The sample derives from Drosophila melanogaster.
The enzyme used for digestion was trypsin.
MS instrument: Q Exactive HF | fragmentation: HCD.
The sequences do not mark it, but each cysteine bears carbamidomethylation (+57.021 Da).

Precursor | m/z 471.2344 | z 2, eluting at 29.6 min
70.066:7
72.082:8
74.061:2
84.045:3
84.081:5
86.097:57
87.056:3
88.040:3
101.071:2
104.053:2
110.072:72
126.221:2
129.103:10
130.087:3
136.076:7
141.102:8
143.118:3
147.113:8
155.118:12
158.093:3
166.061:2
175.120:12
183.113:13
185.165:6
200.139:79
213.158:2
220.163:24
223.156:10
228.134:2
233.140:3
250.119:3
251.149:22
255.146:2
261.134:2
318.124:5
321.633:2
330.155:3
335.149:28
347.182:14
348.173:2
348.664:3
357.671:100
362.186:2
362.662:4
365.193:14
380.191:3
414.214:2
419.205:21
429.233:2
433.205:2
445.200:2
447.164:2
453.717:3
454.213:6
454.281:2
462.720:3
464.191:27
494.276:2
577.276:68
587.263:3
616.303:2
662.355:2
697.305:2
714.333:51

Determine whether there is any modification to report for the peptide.
The answer is no.

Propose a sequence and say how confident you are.
NIHLECR
Estimated probability: 0.99

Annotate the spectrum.
immonium E-H2O	84.045
immonium L/I	86.097
a1	87.056
immonium H	110.072
y1-NH3	158.093
y1	175.120
a2	200.139
internal IH-CO	223.156
b2	228.134
internal IH	251.149
y2-NH3	318.124
y2	335.149
b3-H2O	347.182
y5-H2O++	348.664
y5++	357.671
b3	365.193
internal HLE	380.191
y6++	414.214
y3-NH3	447.164
p-NH3++	462.720
y3	464.191
y4	577.276
y5-NH3	697.305
y5	714.333

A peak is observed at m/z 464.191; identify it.
The ion y3 gives the peak at m/z 464.191; it corresponds to the last 3 residues (ECR), charge 1+.

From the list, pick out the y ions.
y1, y2, y3, y4, y5 and y6.

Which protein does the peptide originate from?
Titin (sls, Q9I7U4), residues 1175 to 1181.